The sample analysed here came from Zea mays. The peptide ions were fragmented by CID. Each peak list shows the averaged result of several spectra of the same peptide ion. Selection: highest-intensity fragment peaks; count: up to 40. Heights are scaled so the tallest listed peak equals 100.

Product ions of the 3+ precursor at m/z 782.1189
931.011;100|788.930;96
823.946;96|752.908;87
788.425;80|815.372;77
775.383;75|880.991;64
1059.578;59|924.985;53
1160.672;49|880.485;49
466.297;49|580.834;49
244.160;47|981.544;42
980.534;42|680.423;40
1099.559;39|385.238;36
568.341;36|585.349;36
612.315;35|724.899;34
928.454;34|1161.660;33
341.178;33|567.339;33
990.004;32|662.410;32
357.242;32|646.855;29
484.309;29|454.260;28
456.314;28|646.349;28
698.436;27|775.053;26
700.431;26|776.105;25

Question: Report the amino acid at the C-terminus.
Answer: That is lysine (K).

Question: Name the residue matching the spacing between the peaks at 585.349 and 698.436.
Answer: With a residue mass of 113.084, leucine or isoleucine (L/I) matches the gap of 113.087.

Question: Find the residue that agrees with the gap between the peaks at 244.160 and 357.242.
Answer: Gap 113.082: leucine or isoleucine (L/I), residue mass 113.084.

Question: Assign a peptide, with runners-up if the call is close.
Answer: LLGTVTIAAGGVMPNIHQTLLPK
Conf.: almost certain, 99%

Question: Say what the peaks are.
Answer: y2 (244.16); y3 (357.24); y10 (1160.67); y10^2+ (580.83); y11^2+ (646.35); y14^2+ (752.91); y15^2+ (788.43); y16^2+ (823.95); y17^2+ (880.49); y18^2+ (931.01); y19^2+ (980.53); y21^2+ (1059.58); b4 (385.24); b5 (484.31); b6 (585.35); b7 (698.44); b5-H2O (466.30); b6-H2O (567.34); b7-H2O (680.42); a5 (456.31); precursor-H2O^3+ (776.11); y11^2+ 13C (646.86); y15^2+ 13C (788.93); y17^2+ 13C (880.99); y10 13C (1161.66)

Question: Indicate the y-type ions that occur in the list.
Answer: y2, y3, y10, y11, y14, y15, y16, y17, y18, y19 and y21.